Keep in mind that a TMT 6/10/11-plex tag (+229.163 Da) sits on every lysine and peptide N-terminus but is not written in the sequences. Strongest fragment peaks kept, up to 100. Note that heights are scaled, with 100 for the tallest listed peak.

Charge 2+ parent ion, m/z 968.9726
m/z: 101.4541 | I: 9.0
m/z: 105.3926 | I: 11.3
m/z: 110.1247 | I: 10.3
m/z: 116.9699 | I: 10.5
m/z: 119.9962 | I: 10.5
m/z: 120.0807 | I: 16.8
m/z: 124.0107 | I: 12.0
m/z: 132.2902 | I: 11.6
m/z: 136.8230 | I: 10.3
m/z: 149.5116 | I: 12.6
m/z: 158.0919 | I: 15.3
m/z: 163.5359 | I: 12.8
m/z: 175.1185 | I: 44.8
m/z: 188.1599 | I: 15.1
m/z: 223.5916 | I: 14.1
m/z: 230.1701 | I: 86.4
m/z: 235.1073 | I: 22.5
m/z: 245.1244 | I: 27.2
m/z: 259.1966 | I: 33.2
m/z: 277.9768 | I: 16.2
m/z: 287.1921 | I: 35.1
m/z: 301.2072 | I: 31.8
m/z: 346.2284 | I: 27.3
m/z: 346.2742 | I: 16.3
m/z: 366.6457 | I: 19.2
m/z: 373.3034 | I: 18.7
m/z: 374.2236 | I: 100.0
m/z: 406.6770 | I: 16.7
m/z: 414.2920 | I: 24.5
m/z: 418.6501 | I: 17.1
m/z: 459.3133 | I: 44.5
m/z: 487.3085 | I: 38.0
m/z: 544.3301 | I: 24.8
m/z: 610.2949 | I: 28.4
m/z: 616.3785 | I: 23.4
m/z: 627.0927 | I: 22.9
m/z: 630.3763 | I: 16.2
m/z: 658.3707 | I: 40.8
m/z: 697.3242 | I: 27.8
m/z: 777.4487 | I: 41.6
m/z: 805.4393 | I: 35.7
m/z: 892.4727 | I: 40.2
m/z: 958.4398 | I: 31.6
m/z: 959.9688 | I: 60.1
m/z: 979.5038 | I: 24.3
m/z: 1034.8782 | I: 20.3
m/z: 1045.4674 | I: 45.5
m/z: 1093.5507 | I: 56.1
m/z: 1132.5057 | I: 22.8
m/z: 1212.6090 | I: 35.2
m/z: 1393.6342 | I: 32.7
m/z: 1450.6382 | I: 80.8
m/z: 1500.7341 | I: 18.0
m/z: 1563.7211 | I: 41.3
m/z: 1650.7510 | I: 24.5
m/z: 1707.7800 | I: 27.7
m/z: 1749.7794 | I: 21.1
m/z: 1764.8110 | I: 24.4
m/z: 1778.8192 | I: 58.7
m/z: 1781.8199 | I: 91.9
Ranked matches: {"GSIGGGFSSGGFSGGSFSR": "50%", "GSLGGGFSSGGFSGGSFSR": "50%"}
Precursor neutral mass: 1935.931 Da
Ion assignments for the first candidate: immonium F = 120.08, y1-NH3 = 158.09, y1 = 175.12, cleaved tag = 230.17, int. FS = 235.11, y2-NH3 = 245.12, a1 = 259.20, b1 = 287.19, a2 = 346.23, b2 = 374.22, a3 = 459.31, b3 = 487.31, b4 = 544.33, y6 = 610.29, a6 = 630.38, b6 = 658.37, y7 = 697.32, a7 = 777.45, b7 = 805.44, b8 = 892.47, y10 = 958.44, prec-H2O^2 = 959.97, b9 = 979.50, y11 = 1045.47, b11 = 1093.55, y12 = 1132.51, y16 = 1450.64, y17 = 1563.72, y18 = 1650.75

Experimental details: The sample was taken from Canis lupus familiaris. Sample conditions: strain: MDCK-II. The proteins were cleaved with trypsin. What were the spectra measured on? Orbitrap Fusion Lumos.